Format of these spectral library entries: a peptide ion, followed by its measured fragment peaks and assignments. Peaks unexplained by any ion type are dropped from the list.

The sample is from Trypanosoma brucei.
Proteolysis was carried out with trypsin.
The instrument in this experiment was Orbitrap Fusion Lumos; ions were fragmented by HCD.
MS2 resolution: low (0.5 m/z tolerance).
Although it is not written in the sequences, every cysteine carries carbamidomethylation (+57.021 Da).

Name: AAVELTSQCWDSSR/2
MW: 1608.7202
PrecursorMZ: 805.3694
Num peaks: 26
143.11 21 b2
159.08 17 imm. W
175.13 21 y1
242.14 34 b3
262.16 9 y2
343.18 17 a4
349.18 33 y3
371.15 25 b4
456.37 16 a5
464.26 17 y4
484.31 12 b5
513.30 8 y8++
650.33 17 y5
810.37 46 y6
811.38 13 y6 M+1
938.48 23 y7
939.48 9 y7 M+1
1025.47 88 y8
1026.45 27 y8 M+1
1108.54 12 y9-H2O
1126.55 100 y9
1127.52 56 y9 M+1
1239.68 51 y10
1240.61 28 y10 M+1
1368.71 34 y11
1369.70 23 y11 M+1
Conf.: 0.99

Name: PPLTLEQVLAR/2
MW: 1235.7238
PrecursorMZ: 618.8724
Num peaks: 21
167.13 10 a2
175.14 38 y1
195.15 16 b2
246.19 11 y2
308.31 13 b3
359.26 11 y3
391.26 9 b4-H2O
409.26 13 b4
458.27 13 y4
570.38 31 y10++
586.36 29 y5
715.46 39 y6
716.39 17 y6 M+1
828.58 36 y7
829.60 16 y7 M+1
929.60 100 y8
930.58 47 y8 M+1
1042.71 55 y9
1043.71 30 y9 M+1
1139.78 74 y10
1140.76 50 y10 M+1
Conf.: 0.99

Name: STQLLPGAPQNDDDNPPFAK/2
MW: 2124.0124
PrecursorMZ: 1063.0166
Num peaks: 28
171.05 13 b2-H2O
299.19 29 b3-H2O
317.18 59 b3
402.27 16 a4
412.23 22 b4-H2O
430.28 71 b4
431.24 24 b4 M+1
462.30 13 y4
515.29 11 a5
525.36 10 b5-H2O
541.36 8 y5-H2O
543.28 21 b5
559.35 58 y5
655.39 14 y6-H2O
673.41 20 y6
679.54 30 y12++ or b7-H2O
714.83 10 y13++
788.39 13 y7
792.05 42 y15++
903.54 13 y8
1132.52 8 y10
1357.65 62 y12
1358.70 38 y12 M+1
1485.75 10 y14
1486.72 10 y14 M+1
1565.76 18 y15-NH3
1582.81 100 y15
1583.81 92 y15 M+1
Conf.: 0.99